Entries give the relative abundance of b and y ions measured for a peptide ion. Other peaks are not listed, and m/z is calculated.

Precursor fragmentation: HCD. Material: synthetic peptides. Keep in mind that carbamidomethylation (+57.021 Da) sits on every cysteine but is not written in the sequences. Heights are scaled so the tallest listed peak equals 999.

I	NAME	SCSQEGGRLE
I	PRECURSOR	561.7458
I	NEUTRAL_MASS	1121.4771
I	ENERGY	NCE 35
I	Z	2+
#Product m/z;Rel. Int.;Ion
148.060;50;y1+
248.070;413;b2+
261.145;47;y2+
335.102;59;b3+
417.246;20;y3+
474.267;76;y4+
531.289;666;y5+
660.331;548;y6+
788.390;270;y7+
862.347;49;b8+
875.422;999;y8+
$$$$

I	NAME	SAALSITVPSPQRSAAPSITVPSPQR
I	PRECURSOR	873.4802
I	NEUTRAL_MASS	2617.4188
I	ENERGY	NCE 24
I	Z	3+
#Product m/z;Rel. Int.;Ion
159.076;35;b2+
175.119;17;y1+
230.114;113;b3+
343.198;51;b4+
430.230;37;b5+
541.304;63;y10++
543.314;15;b6+
576.822;14;y11++
584.315;173;y5+
612.341;51;y12++
644.361;30;b7+
683.383;27;y6+
743.430;25;b8+
769.420;28;b16++
784.431;64;y7+
889.979;22;y17++
897.515;9;y8+
938.505;999;y18++
988.040;141;y19++
1038.563;380;y20++
1081.600;100;y10+
1095.105;92;y21++
1138.621;149;y22++
1152.626;23;b12+
1152.637;23;y11+
1195.164;16;y23++
1230.682;15;y24++
1466.796;14;b15+
1466.807;14;y14+
1537.833;56;b16+
$$$$

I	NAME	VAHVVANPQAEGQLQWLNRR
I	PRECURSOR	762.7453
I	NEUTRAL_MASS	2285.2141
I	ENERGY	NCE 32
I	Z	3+
#Product m/z;Rel. Int.;Ion
171.113;24;b2+
175.119;86;y1+
308.172;572;b3+
407.240;256;b4+
506.309;71;b5+
577.346;38;b6+
585.828;38;y9++
691.389;29;b7+
798.424;244;y13++
855.445;197;y14++
890.964;441;y15++
940.498;999;y16++
990.032;507;y17++
1058.562;59;y18++
$$$$

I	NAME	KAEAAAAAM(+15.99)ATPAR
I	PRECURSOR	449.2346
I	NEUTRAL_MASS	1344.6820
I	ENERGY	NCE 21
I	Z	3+
#Product m/z;Rel. Int.;Ion
172.108;70;y3++
175.119;32;y1+
200.139;9;b2+
222.632;51;y4++
246.156;16;y2+
258.150;18;y5++
271.650;15;b6++
307.169;140;b7++
329.182;16;b3+
331.668;328;y6++
342.687;307;b8++
343.209;613;y3+
367.187;275;y7++
400.219;38;b4+
402.705;53;y8++
416.205;579;b9++
438.224;51;y9++
444.257;527;y4+
451.724;134;b10++
471.256;89;b5+
473.742;5;y10++
502.247;179;b11++
509.261;5;y11++
515.294;999;y5+
542.293;307;b6+
613.330;629;b7+
662.329;375;y6+
684.367;763;b8+
733.366;68;y7+
804.403;13;y8+
831.403;135;b9+
875.440;3;y9+
902.440;51;b10+
1003.488;16;b11+
$$$$

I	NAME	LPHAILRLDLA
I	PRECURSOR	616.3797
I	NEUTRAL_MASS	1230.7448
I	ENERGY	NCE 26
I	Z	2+
#Product m/z;Rel. Int.;Ion
211.144;40;b2+
348.203;68;b3+
419.240;46;b4+
511.311;999;y9++
515.314;60;b9++
559.838;256;y10++
571.856;61;b10++
700.435;53;y6+
813.519;97;y7+
884.556;178;y8+
1021.615;110;y9+
$$$$